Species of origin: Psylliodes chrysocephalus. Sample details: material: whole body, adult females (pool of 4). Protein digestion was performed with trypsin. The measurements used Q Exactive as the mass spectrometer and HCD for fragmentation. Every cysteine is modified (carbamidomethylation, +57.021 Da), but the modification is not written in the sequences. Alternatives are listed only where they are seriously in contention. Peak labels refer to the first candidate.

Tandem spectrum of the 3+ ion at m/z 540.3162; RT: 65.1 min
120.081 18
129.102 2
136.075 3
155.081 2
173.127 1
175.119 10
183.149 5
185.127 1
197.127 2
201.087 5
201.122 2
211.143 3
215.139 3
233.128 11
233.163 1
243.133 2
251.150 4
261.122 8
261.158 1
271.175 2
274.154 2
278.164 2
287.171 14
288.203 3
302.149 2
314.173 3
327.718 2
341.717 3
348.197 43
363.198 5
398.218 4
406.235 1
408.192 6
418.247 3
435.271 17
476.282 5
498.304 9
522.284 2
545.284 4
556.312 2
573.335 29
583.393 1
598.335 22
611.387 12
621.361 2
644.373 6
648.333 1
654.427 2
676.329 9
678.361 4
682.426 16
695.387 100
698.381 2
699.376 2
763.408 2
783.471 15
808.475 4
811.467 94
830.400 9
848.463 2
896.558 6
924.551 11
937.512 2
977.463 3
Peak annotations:
y1+ 175.119
y2+ 288.203
y3+ 435.271
y4+ 598.335
y5+ 695.387
y5++ 348.197
y6+ 808.475
y7+ 937.512
b4+ 498.304
b5+ 611.387
b6+ 682.426
b6++ 341.717
b7+ 811.467
b7++ 406.235
b8+ 924.551
y2-NH3+ 271.175
y3-NH3+ 418.247
y5-NH3+ 678.361
b2-NH3++ 120.081
a5+ 583.393
a6+ 654.427
a7+ 783.471
a8+ 896.558
internal IP-CO 183.149
internal IA 185.127
internal AE 201.087
internal IP 211.143
internal LE-CO 215.139
internal PY-CO 233.128
internal FI-CO 233.163
internal LE 243.133
internal PY 261.122
internal FI 261.158
internal EIA 314.173
internal PYF 408.192
immonium Y 136.075
Peptide call: VRLEIAEIPYFIR, near certain
PTMs: none; Molecular formula: C77H123N19O19; Theoretical neutral mass: 1617.9243 Da; Precursor error: +1.5 ppm; Matched intensity: 79%; Backbone bonds with an ion: 9 of 12; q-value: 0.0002; Precursor neutral mass: 1617.927 Da; Residues whose order the peaks leave open: V1-E4